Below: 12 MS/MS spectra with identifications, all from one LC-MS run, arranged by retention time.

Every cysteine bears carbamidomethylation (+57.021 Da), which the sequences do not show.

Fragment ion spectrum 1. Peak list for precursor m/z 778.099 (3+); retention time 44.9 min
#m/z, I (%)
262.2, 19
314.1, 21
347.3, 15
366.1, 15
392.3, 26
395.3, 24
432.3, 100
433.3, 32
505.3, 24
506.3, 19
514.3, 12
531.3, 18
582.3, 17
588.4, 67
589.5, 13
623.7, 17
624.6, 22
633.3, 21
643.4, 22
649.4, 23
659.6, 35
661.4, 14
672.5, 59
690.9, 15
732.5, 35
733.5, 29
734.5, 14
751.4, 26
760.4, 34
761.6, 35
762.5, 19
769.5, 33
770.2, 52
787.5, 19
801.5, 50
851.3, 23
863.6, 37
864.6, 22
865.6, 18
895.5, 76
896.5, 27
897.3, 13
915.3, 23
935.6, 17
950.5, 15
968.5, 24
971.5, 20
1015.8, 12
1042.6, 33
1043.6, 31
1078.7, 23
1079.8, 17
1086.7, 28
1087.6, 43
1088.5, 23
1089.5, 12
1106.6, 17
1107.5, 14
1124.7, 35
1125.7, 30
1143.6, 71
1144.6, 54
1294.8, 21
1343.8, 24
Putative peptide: DLYLKVPADAPAGSATISTSVKK, 0.90
Modified residues: none; Precursor neutral mass: 2331.275 Da; Residues the ladder does not order: D1-Y3, P7-D9, P11-A12, G13-A15, T16-I17, S18-K23
Peak assignments: b3 = 392.3; y8++ = 432.3; b4 = 505.3; y13++ = 623.7; b5 = 633.3; y6 = 649.4; y14++ = 659.6; b6 = 732.5; y8 = 863.6; y8 iso1 = 864.6; y11 = 1078.7; y11 iso1 = 1079.8; b10 = 1086.7

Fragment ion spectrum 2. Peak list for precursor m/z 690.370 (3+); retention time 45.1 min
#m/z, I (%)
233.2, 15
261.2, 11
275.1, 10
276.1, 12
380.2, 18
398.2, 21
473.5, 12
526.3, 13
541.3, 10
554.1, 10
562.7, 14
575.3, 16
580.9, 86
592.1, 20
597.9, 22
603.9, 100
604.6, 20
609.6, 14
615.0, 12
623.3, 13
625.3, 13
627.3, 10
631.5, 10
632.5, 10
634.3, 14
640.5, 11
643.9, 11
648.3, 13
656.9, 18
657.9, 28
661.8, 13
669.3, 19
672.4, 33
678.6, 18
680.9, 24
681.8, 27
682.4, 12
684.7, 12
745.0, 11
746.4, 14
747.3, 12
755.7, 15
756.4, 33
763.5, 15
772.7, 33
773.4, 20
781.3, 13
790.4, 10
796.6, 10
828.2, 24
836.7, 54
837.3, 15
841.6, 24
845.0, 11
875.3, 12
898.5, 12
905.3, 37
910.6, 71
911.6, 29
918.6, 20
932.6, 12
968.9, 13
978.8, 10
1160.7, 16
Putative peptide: LFHQTVGLRDEWAQLQK, 0.99
Modified residues: none; Precursor neutral mass: 2068.088 Da; Residues the ladder does not order: L8-E11, W12-Q14, Q16-K17
Peak assignments: a2 = 233.2; b2 = 261.2; y2 = 275.1; b3-H2O = 380.2; b3 = 398.2; b4 = 526.3; y15+++ = 603.9; b5 = 627.3; y10++ = 643.9; y11++ = 672.4; precursor-H2O+++ = 684.7; y6-NH3 = 756.4; y13++ = 772.7; y6 = 773.4; y14++ = 836.7; b14++ = 841.6; y15++ = 905.3; y16++ = 978.8

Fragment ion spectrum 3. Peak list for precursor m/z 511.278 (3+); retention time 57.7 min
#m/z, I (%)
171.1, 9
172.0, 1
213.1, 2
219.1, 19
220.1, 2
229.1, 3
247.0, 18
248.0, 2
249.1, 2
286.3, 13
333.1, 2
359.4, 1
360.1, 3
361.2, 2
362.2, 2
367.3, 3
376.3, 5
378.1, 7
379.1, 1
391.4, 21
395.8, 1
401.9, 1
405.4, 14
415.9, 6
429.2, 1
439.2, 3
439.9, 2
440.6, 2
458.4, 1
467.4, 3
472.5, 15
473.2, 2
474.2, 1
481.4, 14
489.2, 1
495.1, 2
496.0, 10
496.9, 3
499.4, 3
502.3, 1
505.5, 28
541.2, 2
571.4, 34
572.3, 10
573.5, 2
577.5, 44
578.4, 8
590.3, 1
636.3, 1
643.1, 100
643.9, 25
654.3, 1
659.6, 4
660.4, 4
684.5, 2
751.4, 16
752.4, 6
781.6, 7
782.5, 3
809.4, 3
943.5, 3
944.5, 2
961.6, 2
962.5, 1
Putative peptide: SRYWGTPLPLWR, 0.90
Modified residues: none; Precursor neutral mass: 1530.812 Da; Residues the ladder does not order: S1-T6, P7-L8, P9-R12
Peak assignments: y4++ = 286.3; b6-H2O++ = 367.3; b6++ = 376.3; y6++ = 391.4; b7-H2O++ = 415.9; b8-H2O++ = 472.5; b8++ = 481.4; precursor-H2O+++ = 505.5; y4 = 571.4; y4 iso1 = 572.3; b10-H2O++ = 577.5; b6 = 751.4; b6 iso1 = 752.4; y6 = 781.6; y6 iso1 = 782.5; b8-H2O = 943.5; b8-H2O iso1 = 944.5; b8 = 961.6; b8 iso1 = 962.5

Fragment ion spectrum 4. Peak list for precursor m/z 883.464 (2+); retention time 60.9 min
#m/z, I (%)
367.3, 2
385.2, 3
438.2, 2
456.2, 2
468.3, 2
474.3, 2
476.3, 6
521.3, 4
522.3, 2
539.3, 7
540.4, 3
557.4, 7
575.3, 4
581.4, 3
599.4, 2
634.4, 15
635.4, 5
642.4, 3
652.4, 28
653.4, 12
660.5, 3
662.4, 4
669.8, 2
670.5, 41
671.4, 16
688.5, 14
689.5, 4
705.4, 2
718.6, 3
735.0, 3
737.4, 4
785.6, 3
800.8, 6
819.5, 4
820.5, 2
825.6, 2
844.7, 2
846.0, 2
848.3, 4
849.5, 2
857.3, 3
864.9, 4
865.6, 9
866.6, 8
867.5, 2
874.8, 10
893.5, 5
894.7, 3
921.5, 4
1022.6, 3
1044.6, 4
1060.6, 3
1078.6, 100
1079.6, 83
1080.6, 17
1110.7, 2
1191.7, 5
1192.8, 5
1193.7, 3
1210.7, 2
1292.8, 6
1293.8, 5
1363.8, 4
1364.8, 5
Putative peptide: STTIATIPVGYADGFPR, 0.99
Modified residues: none; Precursor neutral mass: 1764.913 Da; Residues the ladder does not order: S1-I4, V9-G10, A12-D13, G14-R17
Peak assignments: b4-H2O = 385.2; b5-H2O = 456.2; b5 = 474.3; y4 = 476.3; b6-H2O = 557.4; b6 = 575.3; a7 = 660.5; y6 = 662.4; b7-H2O = 670.5; b7-H2O iso1 = 671.4; b7 = 688.5; b7 iso1 = 689.5; b8 = 785.6; y7 = 825.6; y8-NH3 = 865.6; precursor-H2O++ = 874.8; y10-H2O = 1060.6; y10 = 1078.6; y10 iso1 = 1079.6; y11 = 1191.7; y12 = 1292.8; y12 iso1 = 1293.8; y13 = 1363.8

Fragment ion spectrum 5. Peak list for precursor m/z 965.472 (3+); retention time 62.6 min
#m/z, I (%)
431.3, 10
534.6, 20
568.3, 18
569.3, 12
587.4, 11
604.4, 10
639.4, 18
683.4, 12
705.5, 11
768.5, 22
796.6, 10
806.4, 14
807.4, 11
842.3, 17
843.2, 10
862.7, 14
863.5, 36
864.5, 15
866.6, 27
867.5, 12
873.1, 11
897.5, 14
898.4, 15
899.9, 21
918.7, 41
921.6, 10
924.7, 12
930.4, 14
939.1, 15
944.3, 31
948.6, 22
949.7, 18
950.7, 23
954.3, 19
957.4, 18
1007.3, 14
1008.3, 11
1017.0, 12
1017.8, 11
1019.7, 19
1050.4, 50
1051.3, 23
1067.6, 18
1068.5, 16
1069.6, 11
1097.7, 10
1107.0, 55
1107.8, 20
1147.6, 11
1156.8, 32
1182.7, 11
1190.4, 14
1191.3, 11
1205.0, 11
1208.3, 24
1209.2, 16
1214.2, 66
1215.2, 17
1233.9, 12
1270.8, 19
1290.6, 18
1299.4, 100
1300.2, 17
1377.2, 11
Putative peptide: AAGVGLDVISLTDHDTFDGLEEAHAAGGR, 0.90
Modified residues: none; Precursor neutral mass: 2893.394 Da; Residues the ladder does not order: A1-V8, S10-T12, H14-F17, G19-L20, A25-R29
Peak assignments: y5 = 431.3; y11++ = 534.6; y6 = 568.3; y7 = 639.4; b8 = 683.4; y8 = 768.5; b9 = 796.6; y16++ = 842.3; y9 = 897.5; y20++ = 1050.4; y11 = 1067.6; b12 = 1097.7; y21++ = 1107.0; y12 = 1182.7

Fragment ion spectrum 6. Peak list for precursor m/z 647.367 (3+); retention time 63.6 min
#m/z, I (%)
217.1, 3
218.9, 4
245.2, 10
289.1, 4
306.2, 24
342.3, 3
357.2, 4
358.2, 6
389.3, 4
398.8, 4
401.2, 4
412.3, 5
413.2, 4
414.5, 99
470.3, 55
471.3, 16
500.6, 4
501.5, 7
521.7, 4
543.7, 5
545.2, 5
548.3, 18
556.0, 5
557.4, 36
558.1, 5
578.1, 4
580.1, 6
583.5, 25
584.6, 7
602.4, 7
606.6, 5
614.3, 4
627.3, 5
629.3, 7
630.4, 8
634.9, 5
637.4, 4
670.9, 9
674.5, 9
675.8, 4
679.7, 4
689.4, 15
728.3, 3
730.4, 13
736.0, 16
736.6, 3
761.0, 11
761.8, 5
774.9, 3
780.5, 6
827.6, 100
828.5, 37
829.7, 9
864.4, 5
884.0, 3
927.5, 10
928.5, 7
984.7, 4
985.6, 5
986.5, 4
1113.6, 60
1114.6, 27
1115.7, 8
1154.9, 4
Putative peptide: KLGLTGDLEGEPFLPVVR, 0.90
Modified residues: none; Precursor neutral mass: 1939.079 Da; Residues the ladder does not order: K1-L4, T5-E9, G10-E11, P15-R18
Peak assignments: b4 = 412.3; y7++ = 414.5; y4 = 470.3; y4 iso1 = 471.3; b11-H2O++ = 548.3; b11++ = 557.4; y5 = 583.5; y5 iso1 = 584.6; y6 = 730.4; b14++ = 736.0; b8-H2O = 780.5; y7 = 827.6; y7 iso1 = 828.5; b9 = 927.5; b11 = 1113.6; b11 iso1 = 1114.6

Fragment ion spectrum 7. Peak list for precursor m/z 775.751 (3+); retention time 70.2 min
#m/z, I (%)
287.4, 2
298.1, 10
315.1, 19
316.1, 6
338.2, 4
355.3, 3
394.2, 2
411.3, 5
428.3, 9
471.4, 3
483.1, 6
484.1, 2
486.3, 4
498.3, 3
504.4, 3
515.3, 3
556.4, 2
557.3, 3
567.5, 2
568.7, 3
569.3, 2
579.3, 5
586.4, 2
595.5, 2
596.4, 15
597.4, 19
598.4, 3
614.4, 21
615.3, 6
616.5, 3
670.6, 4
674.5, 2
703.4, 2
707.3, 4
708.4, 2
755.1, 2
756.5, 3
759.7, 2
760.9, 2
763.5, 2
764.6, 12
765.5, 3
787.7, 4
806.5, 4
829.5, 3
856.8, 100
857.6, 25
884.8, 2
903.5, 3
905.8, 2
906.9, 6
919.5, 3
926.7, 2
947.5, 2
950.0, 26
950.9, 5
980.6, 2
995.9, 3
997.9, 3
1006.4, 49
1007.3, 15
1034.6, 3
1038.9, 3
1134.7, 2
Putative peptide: WQLSVPAGFPADDRLDAVVLR, 0.90
Modified residues: none; Precursor neutral mass: 2324.231 Da; Residues the ladder does not order: W1-Q2, P6-F9, P10-D16, V18-R21
Peak assignments: b2-NH3 = 298.1; b2 = 315.1; b3 = 428.3; y4 = 486.3; b4-NH3 = 498.3; b4 = 515.3; y5 = 557.3; b5-H2O = 596.4; b5-NH3 = 597.4; b5-NH3 iso1 = 598.4; b5 = 614.4; b5 iso1 = 615.3; y12++ = 670.6; y16++ = 856.8; y18++ = 950.0; y19++ = 1006.4

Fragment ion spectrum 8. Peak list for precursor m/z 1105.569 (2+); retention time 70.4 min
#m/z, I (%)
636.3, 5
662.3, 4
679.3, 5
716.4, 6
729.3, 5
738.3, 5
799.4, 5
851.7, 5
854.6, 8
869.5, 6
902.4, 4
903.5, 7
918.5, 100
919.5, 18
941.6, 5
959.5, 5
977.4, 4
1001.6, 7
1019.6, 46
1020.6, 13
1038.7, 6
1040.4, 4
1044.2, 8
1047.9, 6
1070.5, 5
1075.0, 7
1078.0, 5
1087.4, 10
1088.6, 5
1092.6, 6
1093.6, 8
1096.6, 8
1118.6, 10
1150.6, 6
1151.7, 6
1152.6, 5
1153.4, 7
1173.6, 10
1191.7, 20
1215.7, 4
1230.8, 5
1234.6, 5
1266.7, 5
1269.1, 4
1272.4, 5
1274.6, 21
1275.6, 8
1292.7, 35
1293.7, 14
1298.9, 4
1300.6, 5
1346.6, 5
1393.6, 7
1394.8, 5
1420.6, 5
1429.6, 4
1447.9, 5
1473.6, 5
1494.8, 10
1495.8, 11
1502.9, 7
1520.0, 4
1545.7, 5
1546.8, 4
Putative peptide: ALVTAFLTCDVTPTM[Oxidation]DLVAR, 0.90
Modified residues: oxidation on M15; Precursor neutral mass: 2209.123 Da; Residues the ladder does not order: A1-L7, C9-D10, P13-R20
Peak assignments: b7 = 716.4; b8-H2O = 799.4; y8 = 918.5; y8 iso1 = 919.5; b9-H2O = 959.5; y9-H2O = 1001.6; y9 = 1019.6; y9 iso1 = 1020.6; b10 = 1092.6; precursor-H2O++ = 1096.6; y10 = 1118.6; b11-H2O = 1173.6; b11 = 1191.7; y11-H2O = 1215.7; b12-H2O = 1274.6; b12-H2O iso1 = 1275.6; b12 = 1292.7; b12 iso1 = 1293.7; y12 = 1393.6; y12 iso1 = 1394.8; y13 = 1494.8; y13 iso1 = 1495.8

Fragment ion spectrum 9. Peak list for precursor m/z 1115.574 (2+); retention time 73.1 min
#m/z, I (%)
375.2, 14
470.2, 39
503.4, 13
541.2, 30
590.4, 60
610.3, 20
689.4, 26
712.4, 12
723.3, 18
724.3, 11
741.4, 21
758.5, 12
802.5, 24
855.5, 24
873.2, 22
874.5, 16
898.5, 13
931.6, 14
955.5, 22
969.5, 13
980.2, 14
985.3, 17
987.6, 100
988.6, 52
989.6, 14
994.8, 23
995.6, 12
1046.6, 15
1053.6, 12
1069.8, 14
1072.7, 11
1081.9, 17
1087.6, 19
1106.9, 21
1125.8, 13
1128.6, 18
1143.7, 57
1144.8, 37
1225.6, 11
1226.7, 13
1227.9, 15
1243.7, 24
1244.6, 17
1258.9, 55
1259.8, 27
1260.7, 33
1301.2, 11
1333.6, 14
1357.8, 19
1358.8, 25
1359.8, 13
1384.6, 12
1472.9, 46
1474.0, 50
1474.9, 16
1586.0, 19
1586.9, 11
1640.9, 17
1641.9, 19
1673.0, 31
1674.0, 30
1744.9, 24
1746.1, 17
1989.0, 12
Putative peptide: QNPFASIDVDGVGQLVSGAVEK, 0.99
Modified residues: none; Precursor neutral mass: 2229.133 Da; Residues the ladder does not order: Q1-N2, P3-A5, G11-V12, G13-Q14, G18-A19, V20-K22
Peak assignments: y3 = 375.2; b4-NH3 = 470.2; y5 = 503.4; b5-NH3 = 541.2; y6 = 590.4; y7 = 689.4; b7-NH3 = 741.4; b7 = 758.5; y8 = 802.5; b8-H2O = 855.5; b9-NH3 = 955.5; y10-H2O = 969.5; y10 = 987.6; y10 iso1 = 988.6; y20++ = 994.8; b10 = 1087.6; precursor-H2O++ = 1106.9; y12-H2O = 1125.8; y12 = 1143.7; y12 iso1 = 1144.8; b12-H2O = 1225.6; b12-NH3 = 1226.7; b12 = 1243.7; b12 iso1 = 1244.6; y13 = 1258.9; y13 iso1 = 1259.8; y14 = 1357.8; y15 = 1472.9; y15 iso1 = 1474.0; y16 = 1586.0; y16 iso1 = 1586.9; b16 = 1640.9; b16 iso1 = 1641.9; y17 = 1673.0; y17 iso1 = 1674.0

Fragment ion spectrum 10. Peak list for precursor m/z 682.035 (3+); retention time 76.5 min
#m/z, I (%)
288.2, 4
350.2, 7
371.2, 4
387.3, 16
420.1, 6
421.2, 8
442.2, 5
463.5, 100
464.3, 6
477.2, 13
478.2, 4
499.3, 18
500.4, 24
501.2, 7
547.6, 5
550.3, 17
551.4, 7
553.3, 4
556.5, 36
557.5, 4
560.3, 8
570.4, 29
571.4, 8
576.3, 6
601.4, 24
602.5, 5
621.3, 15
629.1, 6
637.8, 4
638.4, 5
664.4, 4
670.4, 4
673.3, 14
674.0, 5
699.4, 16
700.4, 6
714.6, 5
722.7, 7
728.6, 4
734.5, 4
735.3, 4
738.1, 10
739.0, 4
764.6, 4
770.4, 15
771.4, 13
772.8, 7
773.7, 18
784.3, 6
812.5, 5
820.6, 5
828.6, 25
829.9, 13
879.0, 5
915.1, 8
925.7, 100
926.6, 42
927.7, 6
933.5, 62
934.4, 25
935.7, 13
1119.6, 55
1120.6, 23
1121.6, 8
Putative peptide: AAQDLAEAYWPGGLTLVLR, 0.99
Modified residues: none; Precursor neutral mass: 2043.083 Da; Residues the ladder does not order: A1-L5
Peak assignments: y2 = 288.2; y3 = 387.3; y9++ = 463.5; b5 = 499.3; y4 = 500.4; y4 iso1 = 501.2; b6-NH3 = 553.3; y10++ = 556.5; b10++ = 560.3; b6 = 570.4; b6 iso1 = 571.4; y5 = 601.4; y5 iso1 = 602.5; y12++ = 673.3; b7 = 699.4; b7 iso1 = 700.4; y6 = 714.6; y13++ = 738.1; b8 = 770.4; y14++ = 773.7; y8 = 828.6; y15++ or b16++ = 829.9; y9 = 925.7; y9 iso1 = 926.6; b9 = 933.5; b9 iso1 = 934.4; b18++ = 935.7; b10 = 1119.6; b10 iso1 = 1120.6

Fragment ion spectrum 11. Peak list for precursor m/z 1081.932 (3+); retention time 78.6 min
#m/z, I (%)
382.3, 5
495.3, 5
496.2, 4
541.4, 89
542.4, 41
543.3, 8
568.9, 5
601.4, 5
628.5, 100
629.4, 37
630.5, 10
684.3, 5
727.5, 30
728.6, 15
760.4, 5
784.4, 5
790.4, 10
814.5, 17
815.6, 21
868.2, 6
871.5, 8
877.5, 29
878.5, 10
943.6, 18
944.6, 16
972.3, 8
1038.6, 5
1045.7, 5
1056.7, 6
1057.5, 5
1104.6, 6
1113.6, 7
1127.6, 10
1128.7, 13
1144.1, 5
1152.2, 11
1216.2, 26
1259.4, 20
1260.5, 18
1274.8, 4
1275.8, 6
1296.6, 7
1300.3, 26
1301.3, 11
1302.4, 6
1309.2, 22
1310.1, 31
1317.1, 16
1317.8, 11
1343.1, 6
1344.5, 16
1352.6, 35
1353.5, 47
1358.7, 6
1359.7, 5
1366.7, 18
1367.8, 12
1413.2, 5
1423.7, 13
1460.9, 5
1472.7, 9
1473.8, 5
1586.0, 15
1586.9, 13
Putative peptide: GVATAIVDPLVGAIHAADINAFALESVSPGLVR, 0.90
Modified residues: none; Precursor neutral mass: 3242.774 Da; Residues the ladder does not order: G1-I6, D8-V11, G12-A21, S26-V27, P29-R33
Peak assignments: b5-H2O = 382.3; b6-H2O = 495.3; y5 = 541.4; y5 iso1 = 542.4; y6 = 628.5; y6 iso1 = 629.4; y7 or b8 = 727.5; y8 = 814.5; y9 = 943.6; y10-H2O = 1038.6; y10 = 1056.7; y22++ = 1104.6; y11 = 1127.6; y25++ or b26++ = 1259.4; y12 = 1274.8; b27++ = 1309.2; y26++ = 1317.1; b28++ = 1352.6; y27++ = 1366.7

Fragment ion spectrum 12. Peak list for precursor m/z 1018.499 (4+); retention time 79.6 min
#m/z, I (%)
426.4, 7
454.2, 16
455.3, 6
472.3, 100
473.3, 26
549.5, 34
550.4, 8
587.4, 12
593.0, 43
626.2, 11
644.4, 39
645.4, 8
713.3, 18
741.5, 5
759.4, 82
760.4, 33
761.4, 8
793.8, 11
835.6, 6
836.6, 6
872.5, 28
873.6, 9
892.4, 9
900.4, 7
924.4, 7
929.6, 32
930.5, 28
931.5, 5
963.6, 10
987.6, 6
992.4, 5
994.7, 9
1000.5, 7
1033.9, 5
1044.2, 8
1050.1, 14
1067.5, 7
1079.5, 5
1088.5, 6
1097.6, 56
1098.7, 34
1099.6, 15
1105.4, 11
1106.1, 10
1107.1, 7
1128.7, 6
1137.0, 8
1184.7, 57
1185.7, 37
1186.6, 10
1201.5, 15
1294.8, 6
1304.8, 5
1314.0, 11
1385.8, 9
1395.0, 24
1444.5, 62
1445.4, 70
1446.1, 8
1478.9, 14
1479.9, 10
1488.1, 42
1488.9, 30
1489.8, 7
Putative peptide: IHSVDDLYDILWETVGELNTSHSYVSPAGLDGDPSLR, 0.90
Modified residues: none; Precursor neutral mass: 4069.967 Da; Residues the ladder does not order: I1-V15, G16-L18, N19-S21, H22-Y24, P34-R37
Peak assignments: y4 = 472.3; y4 iso1 = 473.3; y11++ = 549.5; y5 = 587.4; y12++ = 593.0; y6 = 644.4; y6 iso1 = 645.4; y7-H2O = 741.5; y7 = 759.4; y7 iso1 = 760.4; y8 = 872.5; y8 iso1 = 873.6; b15++ = 900.4; y9 = 929.6; y10 = 1000.5; b18++ = 1050.1; y11-H2O = 1079.5; y11 = 1097.6; y11 iso1 = 1098.7; y12 = 1184.7; y12 iso1 = 1185.7; b21++ = 1201.5; b24-H2O++ or y26-NH3++ = 1385.8; b24++ = 1395.0; b25++ = 1444.5; b26-H2O++ = 1478.9; b26++ = 1488.1

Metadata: This sample is of Cutibacterium granulosum DSM 20700 origin. Digest: trypsin. Acquisition details: instrument Orbitrap Fusion Lumos, fragmentation CID. Fragment m/z values are accurate only to about 0.5.